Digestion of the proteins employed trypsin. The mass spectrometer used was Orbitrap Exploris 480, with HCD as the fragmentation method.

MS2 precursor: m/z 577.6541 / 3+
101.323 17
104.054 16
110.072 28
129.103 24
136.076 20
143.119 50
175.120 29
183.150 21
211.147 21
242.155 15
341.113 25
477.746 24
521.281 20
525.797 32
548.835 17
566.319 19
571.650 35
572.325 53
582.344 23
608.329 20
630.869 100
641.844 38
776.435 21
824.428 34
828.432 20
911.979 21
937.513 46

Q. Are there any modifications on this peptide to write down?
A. Negative.

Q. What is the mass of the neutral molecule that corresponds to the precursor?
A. The neutral mass is 1729.940 Da, from (m/z − 1.00728) × 3.

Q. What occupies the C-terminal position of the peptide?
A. It is arginine (R).

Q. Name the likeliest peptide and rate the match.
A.
1) QNDIPLLIDHFIHR, 0.99

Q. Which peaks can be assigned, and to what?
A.
* 110.072 = imm(H)
* 175.120 = y1
* 183.150 = internal IP-CO
* 211.147 = internal IP
* 341.113 = b3-NH3
* 525.797 = y8^2
* 571.650 = precursor-H2O^3
* 572.325 = y4
* 582.344 = y9^2
* 630.869 = y10^2
* 776.435 = b7-H2O
* 824.428 = y6
* 937.513 = y7

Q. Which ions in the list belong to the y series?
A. y1, y4, y6, y7, y8, y9 and y10.